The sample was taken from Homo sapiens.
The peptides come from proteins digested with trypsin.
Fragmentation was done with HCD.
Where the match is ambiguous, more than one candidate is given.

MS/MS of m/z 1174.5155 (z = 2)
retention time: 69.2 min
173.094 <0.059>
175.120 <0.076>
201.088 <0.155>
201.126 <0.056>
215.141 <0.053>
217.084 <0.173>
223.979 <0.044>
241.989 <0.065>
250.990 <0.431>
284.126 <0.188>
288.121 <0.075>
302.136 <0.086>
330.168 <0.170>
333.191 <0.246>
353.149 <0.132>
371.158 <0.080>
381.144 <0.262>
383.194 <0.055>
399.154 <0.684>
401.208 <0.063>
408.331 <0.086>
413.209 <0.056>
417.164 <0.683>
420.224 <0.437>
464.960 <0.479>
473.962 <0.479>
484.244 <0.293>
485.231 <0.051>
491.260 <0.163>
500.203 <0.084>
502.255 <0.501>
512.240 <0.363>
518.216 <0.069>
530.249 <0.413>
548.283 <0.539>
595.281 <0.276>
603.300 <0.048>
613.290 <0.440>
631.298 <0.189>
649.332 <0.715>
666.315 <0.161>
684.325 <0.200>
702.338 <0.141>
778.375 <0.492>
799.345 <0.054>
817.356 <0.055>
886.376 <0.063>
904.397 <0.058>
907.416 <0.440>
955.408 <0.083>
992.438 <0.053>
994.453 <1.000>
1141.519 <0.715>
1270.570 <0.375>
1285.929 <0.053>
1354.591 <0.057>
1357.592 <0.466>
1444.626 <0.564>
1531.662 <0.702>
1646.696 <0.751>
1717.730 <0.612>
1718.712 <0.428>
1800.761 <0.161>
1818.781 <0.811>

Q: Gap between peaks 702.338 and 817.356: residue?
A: The step is 115.018; aspartate (D) has residue mass 115.027 and matches it.

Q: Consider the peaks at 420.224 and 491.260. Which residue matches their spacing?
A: Gap: 71.036 | Match: alanine (A) | Residue mass: 71.037

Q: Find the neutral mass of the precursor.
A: The neutral mass is 2347.016 Da, from (m/z − 1.00728) × 2.

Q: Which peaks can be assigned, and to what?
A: 173.094 is a2, 175.120 is y1, 201.088 is b2, 215.141 is internal IT, 217.084 is internal TD, 284.126 is b3-H2O, 288.121 is internal ATD, 302.136 is b3, 330.168 is internal TDI, 333.191 is y3, 399.154 is b4-H2O, 401.208 is internal ATDI, 417.164 is b4, 420.224 is y4, 491.260 is y5, 502.255 is a5, 512.240 is b5-H2O, 530.249 is b5, 548.283 is y6, 603.300 is a6, 613.290 is b6-H2O, 631.298 is b6, 649.332 is y7, 684.325 is b7-H2O, 702.338 is b7, 778.375 is y8, 799.345 is b8-H2O, 817.356 is b8, 886.376 is b9-H2O, 904.397 is b9, 907.416 is y9, 994.453 is y10, 1141.519 is y11, 1270.570 is y12, 1357.592 is y13, 1444.626 is y14, 1531.662 is y15, 1646.696 is y16, 1717.730 is y17, 1800.761 is b17, 1818.781 is y18

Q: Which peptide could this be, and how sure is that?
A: EATDITADSSSEFSEETGASGTR, 99%

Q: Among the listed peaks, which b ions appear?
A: b2, b3, b4, b5, b6, b7, b8, b9 and b17.

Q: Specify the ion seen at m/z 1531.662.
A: m/z: 1531.662 | Ion: y15 | Description: the last 15 residues (SSSEFSEETGASGTR), charge 1+